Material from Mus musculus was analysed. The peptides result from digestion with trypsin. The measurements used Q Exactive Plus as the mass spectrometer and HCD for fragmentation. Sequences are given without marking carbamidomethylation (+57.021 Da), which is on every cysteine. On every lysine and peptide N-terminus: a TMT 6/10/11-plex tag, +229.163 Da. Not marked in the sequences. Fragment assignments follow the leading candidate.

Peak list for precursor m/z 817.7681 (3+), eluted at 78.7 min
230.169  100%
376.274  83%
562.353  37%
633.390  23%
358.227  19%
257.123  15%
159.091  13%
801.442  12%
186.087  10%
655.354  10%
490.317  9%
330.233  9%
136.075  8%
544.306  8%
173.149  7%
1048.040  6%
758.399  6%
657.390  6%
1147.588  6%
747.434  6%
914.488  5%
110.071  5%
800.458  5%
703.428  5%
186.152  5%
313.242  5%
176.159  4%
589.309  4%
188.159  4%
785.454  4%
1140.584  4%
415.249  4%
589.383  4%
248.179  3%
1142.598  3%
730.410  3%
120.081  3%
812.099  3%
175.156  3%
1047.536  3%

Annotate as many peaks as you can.
mz,ion
376.274,y1 +K
490.317,y2 +N
589.383,y3 +V
703.428,y4 +N
655.354,y9++
1047.536,y15++
358.227,b1 +Q
544.306,b2 +W
657.390,b3 +L
785.454,b4 +Q
914.488,b5 +E
1142.598,b7 +ID
330.233,a1
812.099,p-NH3+++
136.075,imm. Y
159.091,imm. W
230.169,intact tag
1048.040,y15++ 13C

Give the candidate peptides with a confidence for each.
QWLQEIDRYASENVNK (confidence 99%)

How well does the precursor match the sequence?
Against the calculated m/z of 817.7726, the error is -5.5 ppm.

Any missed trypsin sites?
It contains 1, located after R8.

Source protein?
Ras-related protein Rab-1A (Rab1a, P62821), residues 104 to 119 (shared; other genes: 1).

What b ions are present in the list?
b1, b2, b3, b4, b5 and b7.